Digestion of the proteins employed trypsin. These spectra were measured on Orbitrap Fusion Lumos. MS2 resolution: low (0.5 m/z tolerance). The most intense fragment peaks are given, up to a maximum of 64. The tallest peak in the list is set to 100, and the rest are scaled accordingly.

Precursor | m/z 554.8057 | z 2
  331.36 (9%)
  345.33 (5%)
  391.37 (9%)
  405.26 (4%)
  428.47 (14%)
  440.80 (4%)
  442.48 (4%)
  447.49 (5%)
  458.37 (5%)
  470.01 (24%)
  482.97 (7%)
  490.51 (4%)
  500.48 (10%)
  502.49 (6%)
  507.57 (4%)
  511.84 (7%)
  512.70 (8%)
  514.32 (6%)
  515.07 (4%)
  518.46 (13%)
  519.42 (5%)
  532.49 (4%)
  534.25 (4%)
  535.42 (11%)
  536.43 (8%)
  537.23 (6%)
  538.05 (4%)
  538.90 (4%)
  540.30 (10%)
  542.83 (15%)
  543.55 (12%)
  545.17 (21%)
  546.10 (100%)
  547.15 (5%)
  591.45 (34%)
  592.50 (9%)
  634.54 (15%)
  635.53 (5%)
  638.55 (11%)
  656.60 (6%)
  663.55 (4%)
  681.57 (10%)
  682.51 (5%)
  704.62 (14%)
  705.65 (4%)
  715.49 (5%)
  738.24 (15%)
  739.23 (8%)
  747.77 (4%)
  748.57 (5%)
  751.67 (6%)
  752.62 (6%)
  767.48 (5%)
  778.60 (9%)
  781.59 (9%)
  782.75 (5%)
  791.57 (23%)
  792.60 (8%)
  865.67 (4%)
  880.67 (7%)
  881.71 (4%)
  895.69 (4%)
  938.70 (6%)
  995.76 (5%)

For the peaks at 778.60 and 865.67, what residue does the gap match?
Difference 87.07, in line with serine (S) (residue mass 87.03).

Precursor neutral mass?
First m/z − 1.00728, then × 2: 1107.597 Da.

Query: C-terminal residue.
K, lysine.

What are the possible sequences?
LGFSIYPSPK, secure

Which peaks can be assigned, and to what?
| m/z | ion |
|---|---|
| 546.10 | prec-18(2+) |
| 591.45 | y5 |
| 470.01 | y8(2+) |
| 791.57 | y7 |
| 428.47 | y4 |
| 704.62 | y6 |
| 518.46 | b5 |
| 681.57 | b6 |
| 500.48 | b5-18 |
| 778.60 | b7 |
| 592.50 | y5 iso1 |
| 331.36 | y3 |
| 792.60 | y7 iso1 |
| 938.70 | y8 |
| 519.42 | b5 iso1 |
| 995.76 | y9 |
| 682.51 | b6 iso1 |
| 705.65 | y6 iso1 |
| 663.55 | b6-18 |
| 865.67 | b8 |
| 490.51 | a5 |

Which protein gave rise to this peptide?
Tubulin alpha chain (SELMODRAFT_150151, D8RUY0), residues 173 to 182.